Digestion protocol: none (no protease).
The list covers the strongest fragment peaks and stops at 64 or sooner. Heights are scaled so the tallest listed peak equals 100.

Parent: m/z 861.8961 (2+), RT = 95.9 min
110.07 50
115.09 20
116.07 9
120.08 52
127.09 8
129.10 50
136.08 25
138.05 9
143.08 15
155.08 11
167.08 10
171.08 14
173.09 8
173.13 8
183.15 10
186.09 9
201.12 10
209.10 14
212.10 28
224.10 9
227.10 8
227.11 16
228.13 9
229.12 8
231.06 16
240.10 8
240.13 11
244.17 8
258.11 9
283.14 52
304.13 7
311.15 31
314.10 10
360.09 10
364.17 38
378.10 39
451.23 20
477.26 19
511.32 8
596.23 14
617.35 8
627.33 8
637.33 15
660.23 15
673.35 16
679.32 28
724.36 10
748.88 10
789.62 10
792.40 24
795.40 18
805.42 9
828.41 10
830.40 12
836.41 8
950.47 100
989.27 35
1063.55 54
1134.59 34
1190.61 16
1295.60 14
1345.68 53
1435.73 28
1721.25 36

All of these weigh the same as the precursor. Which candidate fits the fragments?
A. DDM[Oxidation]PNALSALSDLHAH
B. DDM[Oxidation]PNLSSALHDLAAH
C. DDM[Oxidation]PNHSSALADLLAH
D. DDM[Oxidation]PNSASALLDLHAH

Answer: A
Per candidate, the matched b and y ions number 13 for A, 6 for B, 6 for C and 8 for D.

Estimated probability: 99%
Ions assigned: 950.47 [y_9], 1063.55 [y_10], 1345.68 [y_13], 283.14 [int PNA], 110.07 [Imm-H], 378.10 [b_3], 364.17 [y_3], 1134.59 [y_11], 679.32 [y_6], 792.40 [y_7], 477.26 [y_4], 231.06 [b_2], 673.35 [y_13^2], 227.11 [y_2], 660.23 [b_6], 596.23 [b_6-CH4SO], 209.10 [y_2-H2O], 1295.60 [b_13-CH4SO], 360.09 [b_3-H2O], 314.10 [b_3-CH4SO]